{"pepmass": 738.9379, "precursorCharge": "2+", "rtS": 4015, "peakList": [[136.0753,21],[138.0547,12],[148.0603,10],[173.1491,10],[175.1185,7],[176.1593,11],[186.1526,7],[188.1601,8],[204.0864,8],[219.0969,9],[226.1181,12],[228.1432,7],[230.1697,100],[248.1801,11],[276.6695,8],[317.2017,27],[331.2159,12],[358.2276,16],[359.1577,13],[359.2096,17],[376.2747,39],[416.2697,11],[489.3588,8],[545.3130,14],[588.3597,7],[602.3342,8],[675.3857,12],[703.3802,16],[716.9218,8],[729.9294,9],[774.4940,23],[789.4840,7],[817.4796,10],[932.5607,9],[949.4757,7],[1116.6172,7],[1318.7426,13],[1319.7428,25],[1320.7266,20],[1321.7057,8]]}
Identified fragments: 376.2747 (y1), 489.3588 (y2), 932.5607 (y6), 359.2096 (b1), 545.3130 (b3), 331.2159 (a1), 729.9294 (precursor-H2O^2+), 230.1697 (whole tag)
Ranking:
  [+229.1629]-EVSDQLSLK[+229.1629] - 0.98
Modifications: a TMT 6/10/11-plex tag on the N-terminus and a TMT 6/10/11-plex tag on K9
Calculated mass: 1475.8601 Da
Share of listed intensity explained: 36%
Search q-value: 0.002
Organism: Equus caballus
Cleavage: one end was not made by the enzyme
Order not fixed by the main ion series: V2-S3, D4-S7

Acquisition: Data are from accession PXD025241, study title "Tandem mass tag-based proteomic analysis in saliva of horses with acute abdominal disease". Biological source: Equus caballus. The sample: material: saliva; mixed conditions: acute abdominal disease and healthy horses with pooled internal standard. The protease here was trypsin. Recorded on Q Exactive Plus.